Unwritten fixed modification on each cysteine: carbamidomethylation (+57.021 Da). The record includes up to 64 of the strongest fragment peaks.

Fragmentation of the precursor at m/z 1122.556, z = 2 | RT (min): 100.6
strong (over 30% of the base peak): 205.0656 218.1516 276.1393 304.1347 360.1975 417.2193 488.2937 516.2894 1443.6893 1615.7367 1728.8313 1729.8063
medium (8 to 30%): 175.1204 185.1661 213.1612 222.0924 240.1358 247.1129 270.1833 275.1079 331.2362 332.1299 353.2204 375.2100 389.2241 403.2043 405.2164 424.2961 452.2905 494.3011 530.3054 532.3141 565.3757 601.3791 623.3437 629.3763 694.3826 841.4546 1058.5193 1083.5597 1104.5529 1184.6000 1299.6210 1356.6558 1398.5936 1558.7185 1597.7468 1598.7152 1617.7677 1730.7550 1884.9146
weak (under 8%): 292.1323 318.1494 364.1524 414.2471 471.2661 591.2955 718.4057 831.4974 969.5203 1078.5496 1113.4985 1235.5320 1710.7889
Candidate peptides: {"LVM(ox)GVIGDSGDTNQFAEYIAK": 0.99}
Molecular formula: C98H154N24O34S | Calculated monoisotopic mass: 2243.0780 Da | Bonds covered: 18 of 20 | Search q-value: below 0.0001 | Species: Bombyx mori | Precursor neutral mass: 2243.097 Da
Annotation: 185.1661: a2; 205.0656: internal-M(ox)G; 213.1612: b2; 218.1516: y2; 247.1129: internal-VM(ox); 270.1833: internal-GVI; 304.1347: internal-VM(ox)G; 331.2362: y3; 353.2204: b4-CH4SO; 360.1975: b3; 364.1524: internal-AEY; 389.2241: a4; 403.2043: internal-VM(ox)GV; 417.2193: b4; 452.2905: b5-CH4SO; 488.2937: a5; 494.3011: y4; 516.2894: b5; 565.3757: b6-CH4SO; 601.3791: a6; 623.3437: y5; 629.3763: b6; 694.3826: y6; 841.4546: y7; 969.5203: y8; 1083.5597: y9; 1184.6000: y10; 1299.6210: y11; 1356.6558: y12; 1443.6893: y13; 1558.7185: y14; 1598.7152: y15-NH3; 1615.7367: y15; 1728.8313: y16; 1884.9146: y18

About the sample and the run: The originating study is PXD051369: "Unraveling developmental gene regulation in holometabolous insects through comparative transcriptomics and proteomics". In terms of species, the sample is from Bombyx mori. Conditions of this sample: material: whole animal; time: egg, freshly laid (white); stage: egg. Digestion was done with trypsin. Instrument used: Orbitrap Exploris 480. Fragmentation used: HCD.